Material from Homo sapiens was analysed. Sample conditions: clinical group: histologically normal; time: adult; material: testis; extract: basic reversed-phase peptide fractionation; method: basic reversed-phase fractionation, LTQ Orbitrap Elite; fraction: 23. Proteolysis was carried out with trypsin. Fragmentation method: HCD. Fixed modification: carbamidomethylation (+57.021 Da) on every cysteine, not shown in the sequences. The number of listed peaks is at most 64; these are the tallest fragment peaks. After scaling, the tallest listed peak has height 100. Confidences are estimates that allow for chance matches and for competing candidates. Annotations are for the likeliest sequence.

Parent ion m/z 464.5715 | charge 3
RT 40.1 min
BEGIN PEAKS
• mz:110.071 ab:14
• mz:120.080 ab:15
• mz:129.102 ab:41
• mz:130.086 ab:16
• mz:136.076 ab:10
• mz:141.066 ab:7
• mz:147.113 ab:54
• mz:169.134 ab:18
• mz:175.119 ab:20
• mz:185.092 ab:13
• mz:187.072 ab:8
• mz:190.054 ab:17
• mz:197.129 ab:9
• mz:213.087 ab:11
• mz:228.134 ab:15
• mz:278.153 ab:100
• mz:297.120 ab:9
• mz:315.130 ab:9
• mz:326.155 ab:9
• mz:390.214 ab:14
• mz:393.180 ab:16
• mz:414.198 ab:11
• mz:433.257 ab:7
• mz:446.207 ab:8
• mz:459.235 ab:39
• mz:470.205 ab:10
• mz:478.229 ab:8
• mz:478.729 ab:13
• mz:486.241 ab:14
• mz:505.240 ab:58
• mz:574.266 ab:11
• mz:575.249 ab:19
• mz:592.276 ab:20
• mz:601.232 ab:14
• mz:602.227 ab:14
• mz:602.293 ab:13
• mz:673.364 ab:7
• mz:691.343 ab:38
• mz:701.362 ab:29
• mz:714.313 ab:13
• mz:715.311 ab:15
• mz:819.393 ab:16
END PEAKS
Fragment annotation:
120.080: imm F
129.102: y1-H2O
130.086: y1-NH3
147.113: y1
169.134: internal PV-CO
185.092: internal DP-CO
187.072: internal AD
197.129: internal PV
213.087: internal DP
228.134: internal VQ
278.153: y2
315.130: internal QAD
390.214: b3
393.180: y3
414.198: internal VQAD
446.207: y4-H2O
505.240: b4
574.266: y5-H2O
575.249: y5-NH3
592.276: y5
602.293: b5
673.364: a6
691.343: y6
701.362: b6
Match: KFNDPVVQADMK
Match confidence: high
Elemental formula: C61H98N16O19S
Bond coverage: 8 of 11
Protein's organism: Homo sapiens
Order taken from the database: K1-N3, Q8-A9